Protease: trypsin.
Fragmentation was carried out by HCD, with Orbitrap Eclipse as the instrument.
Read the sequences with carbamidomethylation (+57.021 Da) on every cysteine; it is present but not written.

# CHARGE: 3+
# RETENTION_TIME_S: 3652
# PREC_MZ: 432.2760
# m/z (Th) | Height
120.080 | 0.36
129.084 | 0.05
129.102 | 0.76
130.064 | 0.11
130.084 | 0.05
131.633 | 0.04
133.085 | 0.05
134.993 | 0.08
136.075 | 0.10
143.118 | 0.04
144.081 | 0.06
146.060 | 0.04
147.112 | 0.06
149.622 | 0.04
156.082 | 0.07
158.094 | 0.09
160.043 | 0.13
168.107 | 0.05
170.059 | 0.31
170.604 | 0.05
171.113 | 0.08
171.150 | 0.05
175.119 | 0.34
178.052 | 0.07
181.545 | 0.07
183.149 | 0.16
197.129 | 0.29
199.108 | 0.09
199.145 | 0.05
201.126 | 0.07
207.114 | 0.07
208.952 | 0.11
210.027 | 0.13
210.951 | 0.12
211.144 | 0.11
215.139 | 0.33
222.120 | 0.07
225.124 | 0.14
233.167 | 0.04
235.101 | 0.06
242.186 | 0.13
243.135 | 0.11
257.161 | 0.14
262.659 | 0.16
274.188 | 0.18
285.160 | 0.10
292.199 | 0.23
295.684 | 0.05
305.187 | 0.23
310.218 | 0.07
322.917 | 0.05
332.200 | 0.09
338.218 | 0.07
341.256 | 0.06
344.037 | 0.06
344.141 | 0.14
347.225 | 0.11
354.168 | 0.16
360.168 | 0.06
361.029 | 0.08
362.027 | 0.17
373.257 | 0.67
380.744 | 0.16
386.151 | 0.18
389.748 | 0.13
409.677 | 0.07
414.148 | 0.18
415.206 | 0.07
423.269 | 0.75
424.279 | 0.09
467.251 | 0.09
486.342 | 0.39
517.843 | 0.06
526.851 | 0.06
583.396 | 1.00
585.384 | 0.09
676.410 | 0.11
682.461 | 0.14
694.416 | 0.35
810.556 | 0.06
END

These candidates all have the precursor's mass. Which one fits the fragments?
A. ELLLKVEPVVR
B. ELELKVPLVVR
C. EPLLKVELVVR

Candidate B. Matched b and y ion counts: 6 for A, 10 for B and 5 for C.

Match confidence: almost certain
Identified fragments: 129.084 [y2-NH3++], 158.094 [y1-NH3], 175.119 [y1], 215.139 [a2], 225.124 [b2-H2O], 243.135 [b2], 257.161 [y2-NH3], 274.188 [y2], 292.199 [y5++], 341.256 [int(LKV)], 354.168 [b3-H2O], 373.257 [y3], 467.251 [b4-H2O], 486.342 [y4], 517.843 [y9-H2O++], 526.851 [y9++], 583.396 [y5], 682.461 [y6], 694.416 [b6-H2O], 810.556 [y7]